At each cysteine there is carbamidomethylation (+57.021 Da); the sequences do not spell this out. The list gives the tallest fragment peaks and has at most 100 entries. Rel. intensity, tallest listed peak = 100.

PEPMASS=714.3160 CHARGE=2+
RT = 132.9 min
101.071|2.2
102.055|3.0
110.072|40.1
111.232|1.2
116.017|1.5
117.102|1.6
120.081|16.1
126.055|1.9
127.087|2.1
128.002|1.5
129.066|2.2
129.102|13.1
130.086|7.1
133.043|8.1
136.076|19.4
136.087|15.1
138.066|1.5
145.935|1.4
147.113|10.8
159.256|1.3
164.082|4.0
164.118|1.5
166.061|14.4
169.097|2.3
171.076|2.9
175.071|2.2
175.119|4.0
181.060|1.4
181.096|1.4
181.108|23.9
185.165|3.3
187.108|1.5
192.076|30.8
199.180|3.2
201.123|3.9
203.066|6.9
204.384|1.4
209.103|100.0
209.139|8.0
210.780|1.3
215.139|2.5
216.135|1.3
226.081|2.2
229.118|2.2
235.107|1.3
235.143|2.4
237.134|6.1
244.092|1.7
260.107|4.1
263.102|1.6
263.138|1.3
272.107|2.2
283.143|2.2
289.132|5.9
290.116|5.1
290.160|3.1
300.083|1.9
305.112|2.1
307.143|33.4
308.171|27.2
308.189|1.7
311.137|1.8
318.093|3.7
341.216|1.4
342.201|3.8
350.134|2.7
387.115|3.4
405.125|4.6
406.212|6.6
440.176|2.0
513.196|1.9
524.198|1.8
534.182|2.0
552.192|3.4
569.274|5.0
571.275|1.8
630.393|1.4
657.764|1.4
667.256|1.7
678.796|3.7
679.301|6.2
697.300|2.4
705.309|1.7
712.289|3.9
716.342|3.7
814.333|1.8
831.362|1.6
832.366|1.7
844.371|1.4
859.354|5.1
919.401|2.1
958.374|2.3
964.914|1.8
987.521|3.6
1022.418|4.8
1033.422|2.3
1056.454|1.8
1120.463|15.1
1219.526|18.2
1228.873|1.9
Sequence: AHVSDSDFYVCK (prob. 0.99)
Theoretical neutral mass: 1426.6187 Da | Precursor mass error: -0.9 ppm | Matched intensity: 72% | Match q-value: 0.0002 | Measured neutral mass: 1426.617 Da
Fragment ions: 147.113: y1 | 307.143: y2 | 406.212: y3 | 569.274: y4 | 716.342: y5 | 831.362: y6 | 1033.422: y8 | 1120.463: y9 | 1219.526: y10 | 678.796: y11^2 | 209.103: b2 | 308.171: b3 | 712.289: b7 | 859.354: b8 | 1022.418: b9 | 129.102: y1-18 | 130.086: y1-17 | 289.132: y2-18 | 290.116: y2-17 | 290.160: b3-18 | 181.108: a2 | 705.309: parent-18^2 | 169.097: internal-VS-18 | 175.071: internal-SD-28 | 187.108: internal-VS | 203.066: internal-SD | 209.139: internal-HV-28 | 235.107: internal-DF-28 | 235.143: internal-YV-28 | 237.134: internal-HV | 260.107: internal-VC | 263.102: internal-DF | 263.138: internal-YV | 283.143: internal-FY-28 | 300.083: internal-DSD-18 | 311.137: internal-FY | 318.093: internal-DSD | 350.134: internal-SDF | 405.125: internal-SDSD | 513.196: internal-SDFY | 110.072: imm H | 120.081: imm F | 133.043: imm C(cam) | 136.076: imm Y | 832.366: y6+i

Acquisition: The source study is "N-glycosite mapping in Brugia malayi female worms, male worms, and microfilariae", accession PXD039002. The biological material was derived from Brugia malayi. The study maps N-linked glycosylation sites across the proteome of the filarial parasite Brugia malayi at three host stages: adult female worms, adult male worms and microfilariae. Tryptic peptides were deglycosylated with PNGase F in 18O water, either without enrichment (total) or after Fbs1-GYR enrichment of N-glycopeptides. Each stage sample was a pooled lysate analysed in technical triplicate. Sample details: material: whole worms; time: adult male; treatment: PNGase F deglycosylation in 18O water; extract: total tryptic peptides (no enrichment). Cleaved with trypsin. The experiment used Q Exactive as its mass spectrometer.